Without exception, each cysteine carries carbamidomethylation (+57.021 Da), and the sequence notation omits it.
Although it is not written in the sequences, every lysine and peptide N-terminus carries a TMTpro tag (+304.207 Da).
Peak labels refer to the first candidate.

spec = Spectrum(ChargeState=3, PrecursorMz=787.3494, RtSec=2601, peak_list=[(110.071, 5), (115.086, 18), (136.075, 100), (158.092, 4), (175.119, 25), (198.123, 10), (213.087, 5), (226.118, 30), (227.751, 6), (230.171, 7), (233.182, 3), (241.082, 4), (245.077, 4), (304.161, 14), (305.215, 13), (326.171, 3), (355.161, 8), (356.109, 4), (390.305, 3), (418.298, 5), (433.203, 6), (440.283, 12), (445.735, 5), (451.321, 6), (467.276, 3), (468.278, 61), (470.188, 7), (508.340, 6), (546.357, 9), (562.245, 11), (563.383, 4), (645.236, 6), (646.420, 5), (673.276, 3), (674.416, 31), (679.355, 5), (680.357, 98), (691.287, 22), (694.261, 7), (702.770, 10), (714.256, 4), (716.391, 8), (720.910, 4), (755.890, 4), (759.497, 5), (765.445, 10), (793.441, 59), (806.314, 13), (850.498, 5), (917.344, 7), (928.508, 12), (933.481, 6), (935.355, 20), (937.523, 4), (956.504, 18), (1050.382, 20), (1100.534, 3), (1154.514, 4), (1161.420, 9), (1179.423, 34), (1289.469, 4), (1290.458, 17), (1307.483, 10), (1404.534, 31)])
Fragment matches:
175.119 y(1)
304.161 y(2)
433.203 y(3)
562.245 y(4)
691.287 y(5)
806.314 y(6)
935.355 y(7)
1050.382 y(8)
1179.423 y(9)
1307.483 y(10)
1404.534 y(11)
702.770 y(11)(2+)
468.278 b(1)
680.357 b(3)
793.441 b(4)
956.504 b(5)
158.092 y(1)-17
673.276 y(5)-18
917.344 y(7)-18
1161.420 y(9)-18
1289.469 y(10)-18
1290.458 y(10)-17
645.236 y(10)-18(2+)
694.261 y(11)-17(2+)
440.283 a(1)
765.445 a(4)
928.508 a(5)
198.123 internal PQ-28
213.087 internal PD
226.118 internal PQ
245.077 internal ED
326.171 internal PDL
355.161 internal PQE
470.188 internal PQED
714.256 internal PQEDED
136.075 imm Y
305.215 intact tag
Proposed peptides:
1. YPDLYPQEDEDEEEER [high, 99%]
Modifications: only the fixed ones
Molecular formula: C95[13C]7H147N21[15N]2O41
Share of listed intensity explained: 81%
Bond coverage: 14 of 15
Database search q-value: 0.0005
Species: Homo sapiens
Precursor neutral mass: 2359.026 Da

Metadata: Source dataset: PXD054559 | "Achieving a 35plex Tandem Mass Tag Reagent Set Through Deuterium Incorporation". Species sampled: Homo sapiens. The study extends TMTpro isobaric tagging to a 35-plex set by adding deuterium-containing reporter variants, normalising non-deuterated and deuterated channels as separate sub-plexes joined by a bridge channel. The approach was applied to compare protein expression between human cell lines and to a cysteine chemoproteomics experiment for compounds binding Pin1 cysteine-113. The sample: material: cells. The digesting enzyme was trypsin. The method of fragmentation was HCD.